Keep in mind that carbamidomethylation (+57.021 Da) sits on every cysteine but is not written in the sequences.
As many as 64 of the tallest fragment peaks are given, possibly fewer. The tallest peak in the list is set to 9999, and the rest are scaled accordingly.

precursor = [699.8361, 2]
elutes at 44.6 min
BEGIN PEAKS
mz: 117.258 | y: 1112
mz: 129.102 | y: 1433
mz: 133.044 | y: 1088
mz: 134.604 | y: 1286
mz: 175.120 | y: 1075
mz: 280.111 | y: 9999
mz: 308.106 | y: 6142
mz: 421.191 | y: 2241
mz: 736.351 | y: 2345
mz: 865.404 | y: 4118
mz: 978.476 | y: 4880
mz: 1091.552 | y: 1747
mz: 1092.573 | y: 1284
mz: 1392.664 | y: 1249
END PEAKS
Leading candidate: CFLLESNSSSVR (prob. 0.90)
Mods: only the fixed ones | Elemental formula: C58H95N17O21S | Theoretical neutral mass: 1397.6609 Da | Error: -2.3 ppm | Share of listed intensity explained: 84% | Bond coverage: 5 of 11 | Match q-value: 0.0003 | Source protein: E3 ubiquitin-protein ligase UBR4 (UBR4, Q5T4S7) | Location: 3414-3425 | Measured neutral mass: 1397.658 Da | Residues the ladder does not order: C1-F2, S6-V11
Peak identities:
175.12	y1
736.35	y7
865.40	y8
978.48	y9
1091.55	y10
308.11	b2
421.19	b3
133.04	a1
280.11	a2

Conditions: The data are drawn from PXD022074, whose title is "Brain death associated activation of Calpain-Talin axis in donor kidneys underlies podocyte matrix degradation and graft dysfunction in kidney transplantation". The sample under study is from Homo sapiens. Sample details: run type: fraction series; material: kidney cortex biopsy, pooled; fraction: gel slice 03. Digestion: trypsin. The spectra were recorded on Q Exactive HF.